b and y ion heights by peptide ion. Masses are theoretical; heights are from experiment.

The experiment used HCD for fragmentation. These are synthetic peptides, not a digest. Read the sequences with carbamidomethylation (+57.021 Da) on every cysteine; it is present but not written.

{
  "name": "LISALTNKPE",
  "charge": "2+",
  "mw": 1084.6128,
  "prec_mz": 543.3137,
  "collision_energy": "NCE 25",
  "mz": [148.060, 227.175, 245.113, 314.207, 351.195, 373.208, 385.245, 430.230, 469.787, 486.772, 487.251, 498.329, 588.299, 701.383, 772.420, 841.514, 859.452, 938.567, 972.536],
  "ab": [0.17, 0.40, 0.22, 0.08, 0.03, 0.03, 0.11, 0.08, 0.12, 0.03, 0.09, 0.06, 0.28, 0.22, 0.09, 0.05, 1.00, 0.06, 0.03],
  "label": ["y1", "b2", "y2", "b3", "y6²⁺", "y3", "b4", "y8²⁺", "b9²⁺", "y9²⁺", "y4", "b5", "y5", "y6", "y7", "b8", "y8", "b9", "y9"]
}

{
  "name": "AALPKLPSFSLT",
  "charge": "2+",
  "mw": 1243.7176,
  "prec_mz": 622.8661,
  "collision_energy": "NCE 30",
  "mz": [120.066, 143.081, 233.150, 256.166, 353.218, 463.279, 481.313, 495.287, 506.795, 551.829, 594.397, 651.335, 764.419, 778.482, 892.514, 925.551, 989.567, 1012.583, 1102.651, 1125.667],
  "ab": [0.32, 0.32, 0.38, 0.56, 0.03, 0.03, 0.07, 0.23, 0.11, 0.05, 0.49, 0.26, 0.12, 0.15, 0.07, 0.20, 1.00, 0.62, 0.06, 0.05],
  "label": ["y1", "b2", "y2", "b3", "b4", "b9²⁺", "b5", "y9²⁺", "b10²⁺", "y10²⁺", "b6", "y6", "y7", "b8", "y8", "b9", "y9", "b10", "y10", "b11"]
}

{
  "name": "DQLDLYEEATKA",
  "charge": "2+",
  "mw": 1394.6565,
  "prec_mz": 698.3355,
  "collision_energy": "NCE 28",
  "mz": [218.150, 244.093, 319.198, 357.177, 390.235, 472.204, 519.277, 585.288, 648.320, 748.351, 811.383, 877.394, 924.467, 1039.494, 1077.474, 1152.578, 1178.521],
  "ab": [0.11, 1.00, 0.07, 0.14, 0.08, 0.17, 0.08, 0.06, 0.14, 0.02, 0.30, 0.01, 0.17, 0.44, 0.01, 0.37, 0.01],
  "label": ["y2", "b2", "y3", "b3", "y4", "b4", "y5", "b5", "y6", "b6", "y7", "b7", "y8", "y9", "b9", "y10", "b10"]
}

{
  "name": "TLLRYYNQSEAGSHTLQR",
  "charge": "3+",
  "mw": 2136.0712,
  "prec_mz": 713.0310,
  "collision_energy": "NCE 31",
  "mz": [175.119, 215.139, 303.178, 327.688, 371.204, 399.714, 435.233, 462.751, 484.324, 517.309, 526.780, 543.270, 570.296, 654.368, 741.400, 798.422, 810.451, 861.416, 869.459, 924.494, 961.977, 998.501, 1052.552, 1085.533, 1139.584, 1268.627],
  "ab": [0.23, 0.30, 0.07, 0.23, 0.07, 0.28, 0.40, 0.07, 0.12, 0.44, 0.12, 0.09, 0.21, 0.28, 0.26, 1.00, 0.28, 0.09, 1.00, 0.37, 0.26, 0.42, 0.23, 0.37, 0.09, 0.28],
  "label": ["y1", "b2", "y2", "y5²⁺", "y6²⁺", "y7²⁺", "y8²⁺", "b7²⁺", "b4", "y4", "b8²⁺", "y10²⁺", "b9²⁺", "y5", "y6", "y7", "b6", "b15²⁺", "y8", "b7", "y16²⁺", "y9", "b8", "y10", "b9", "b10"]
}